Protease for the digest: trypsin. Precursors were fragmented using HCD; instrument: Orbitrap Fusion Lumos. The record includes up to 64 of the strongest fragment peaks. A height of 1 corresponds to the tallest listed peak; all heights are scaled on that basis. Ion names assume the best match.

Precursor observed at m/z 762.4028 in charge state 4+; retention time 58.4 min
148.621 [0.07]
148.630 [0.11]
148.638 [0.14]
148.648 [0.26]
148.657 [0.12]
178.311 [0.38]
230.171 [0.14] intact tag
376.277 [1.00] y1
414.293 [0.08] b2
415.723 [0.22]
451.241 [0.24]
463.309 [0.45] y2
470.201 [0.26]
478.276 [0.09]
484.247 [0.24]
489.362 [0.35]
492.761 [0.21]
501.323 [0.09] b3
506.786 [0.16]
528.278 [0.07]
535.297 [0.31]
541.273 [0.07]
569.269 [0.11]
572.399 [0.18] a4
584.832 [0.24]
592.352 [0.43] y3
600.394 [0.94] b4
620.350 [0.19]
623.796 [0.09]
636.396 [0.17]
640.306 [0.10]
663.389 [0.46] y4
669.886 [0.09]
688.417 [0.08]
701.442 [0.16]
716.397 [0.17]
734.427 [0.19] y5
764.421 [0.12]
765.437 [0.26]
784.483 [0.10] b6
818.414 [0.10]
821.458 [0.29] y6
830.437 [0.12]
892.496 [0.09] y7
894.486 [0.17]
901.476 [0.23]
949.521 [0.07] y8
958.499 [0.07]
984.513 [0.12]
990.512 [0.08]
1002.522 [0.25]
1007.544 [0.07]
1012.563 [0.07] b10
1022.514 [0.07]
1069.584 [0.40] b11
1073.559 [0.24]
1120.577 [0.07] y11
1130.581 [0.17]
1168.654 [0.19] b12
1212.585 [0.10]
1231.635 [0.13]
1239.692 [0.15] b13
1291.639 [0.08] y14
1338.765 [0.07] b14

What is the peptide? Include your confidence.
1. [+229.1629]-LASVPSGGGGGVAVASATSGGGGGGGASAAESK[+229.1629] 0.99

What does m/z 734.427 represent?
Peak m/z 734.427 -> y5: the last 5 residues (AAESK), charge 1+.

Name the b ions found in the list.
b2, b3, b4, b6, b10, b11, b12, b13 and b14.

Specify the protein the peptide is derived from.
Large ribosomal subunit protein P2y (RPP2B, Q9SLF7), residues 62 to 94.

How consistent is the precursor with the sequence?
Calculated m/z: 762.4006; error: +2.9 ppm.